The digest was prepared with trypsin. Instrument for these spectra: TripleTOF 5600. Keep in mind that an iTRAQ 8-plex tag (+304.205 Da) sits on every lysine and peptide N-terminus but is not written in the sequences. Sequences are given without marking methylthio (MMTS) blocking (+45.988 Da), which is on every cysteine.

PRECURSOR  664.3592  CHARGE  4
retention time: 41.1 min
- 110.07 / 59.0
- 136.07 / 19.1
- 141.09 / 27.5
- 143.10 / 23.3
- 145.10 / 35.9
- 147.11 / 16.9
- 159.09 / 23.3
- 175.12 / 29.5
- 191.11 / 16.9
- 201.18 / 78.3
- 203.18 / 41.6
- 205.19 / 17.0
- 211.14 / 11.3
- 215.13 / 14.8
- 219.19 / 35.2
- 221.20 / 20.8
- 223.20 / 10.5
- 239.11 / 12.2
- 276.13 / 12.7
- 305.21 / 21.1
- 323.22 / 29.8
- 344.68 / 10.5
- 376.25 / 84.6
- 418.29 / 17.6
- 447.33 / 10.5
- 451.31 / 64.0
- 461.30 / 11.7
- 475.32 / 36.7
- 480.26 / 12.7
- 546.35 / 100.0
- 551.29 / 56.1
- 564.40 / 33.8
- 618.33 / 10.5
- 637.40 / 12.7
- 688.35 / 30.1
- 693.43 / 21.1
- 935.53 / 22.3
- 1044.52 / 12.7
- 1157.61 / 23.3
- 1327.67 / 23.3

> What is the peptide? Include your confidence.
  AVAFQNPQTHVIENLHAAAYR: confident, 99%

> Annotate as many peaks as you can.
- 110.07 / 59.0 imm H
- 136.07 / 19.1 imm Y
- 141.09 / 27.5 n/a
- 143.10 / 23.3 n/a
- 145.10 / 35.9 n/a
- 147.11 / 16.9 n/a
- 159.09 / 23.3 n/a
- 175.12 / 29.5 y_1+
- 191.11 / 16.9 n/a
- 201.18 / 78.3 n/a
- 203.18 / 41.6 n/a
- 205.19 / 17.0 n/a
- 211.14 / 11.3 n/a
- 215.13 / 14.8 n/a
- 219.19 / 35.2 n/a
- 221.20 / 20.8 n/a
- 223.20 / 10.5 n/a
- 239.11 / 12.2 internal-TH
- 276.13 / 12.7 n/a
- 305.21 / 21.1 intact tag
- 323.22 / 29.8 n/a
- 344.68 / 10.5 y_6++
- 376.25 / 84.6 b_1+
- 418.29 / 17.6 n/a
- 447.33 / 10.5 a_2+
- 451.31 / 64.0 n/a
- 461.30 / 11.7 n/a
- 475.32 / 36.7 b_2+
- 480.26 / 12.7 y_4+
- 546.35 / 100.0 b_3+
- 551.29 / 56.1 y_5+
- 564.40 / 33.8 n/a
- 618.33 / 10.5 n/a
- 637.40 / 12.7 n/a
- 688.35 / 30.1 y_6+
- 693.43 / 21.1 b_4+
- 935.53 / 22.3 b_6+
- 1044.52 / 12.7 y_9+
- 1157.61 / 23.3 y_10+
- 1327.67 / 23.3 n/a

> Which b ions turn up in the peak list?
b1, b2, b3, b4 and b6.